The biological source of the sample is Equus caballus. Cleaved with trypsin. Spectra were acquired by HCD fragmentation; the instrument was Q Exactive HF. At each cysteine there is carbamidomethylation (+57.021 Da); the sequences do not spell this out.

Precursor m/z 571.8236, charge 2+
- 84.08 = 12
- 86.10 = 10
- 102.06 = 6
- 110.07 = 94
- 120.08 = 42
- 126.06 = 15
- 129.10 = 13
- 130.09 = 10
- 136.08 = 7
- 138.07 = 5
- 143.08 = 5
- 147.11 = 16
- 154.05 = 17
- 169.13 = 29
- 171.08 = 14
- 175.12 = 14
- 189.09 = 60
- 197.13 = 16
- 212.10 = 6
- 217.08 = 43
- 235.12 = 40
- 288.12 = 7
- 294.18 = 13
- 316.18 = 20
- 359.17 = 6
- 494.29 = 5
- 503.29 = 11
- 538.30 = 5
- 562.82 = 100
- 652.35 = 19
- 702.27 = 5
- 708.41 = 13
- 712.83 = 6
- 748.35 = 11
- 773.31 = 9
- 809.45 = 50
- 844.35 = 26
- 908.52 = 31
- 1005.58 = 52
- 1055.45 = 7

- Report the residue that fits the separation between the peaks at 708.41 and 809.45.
  The spacing comes out at 101.04. That corresponds to threonine (T), residue mass 101.05.

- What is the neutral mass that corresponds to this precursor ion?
  The m/z less the proton mass (1.00728), all multiplied by 2, is 1141.633 Da.

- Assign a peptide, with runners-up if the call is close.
  HPVTGLSLYR
Reliability: 0.99
Close rivals: n/a

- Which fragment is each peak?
  562.82 [prec-H2O 2+], 110.07 [imm H], 1005.58 [y9], 809.45 [y7], 235.12 [b2], 908.52 [y8], 169.13 [int(PV-CO)], 316.18 [b3-H2O], 197.13 [int(PV)], 175.12 [y1], 708.41 [y6], 503.29 [y9 2+], 86.10 [imm L/I], 136.08 [imm Y], 538.30 [y4], 494.29 [y9-H2O 2+]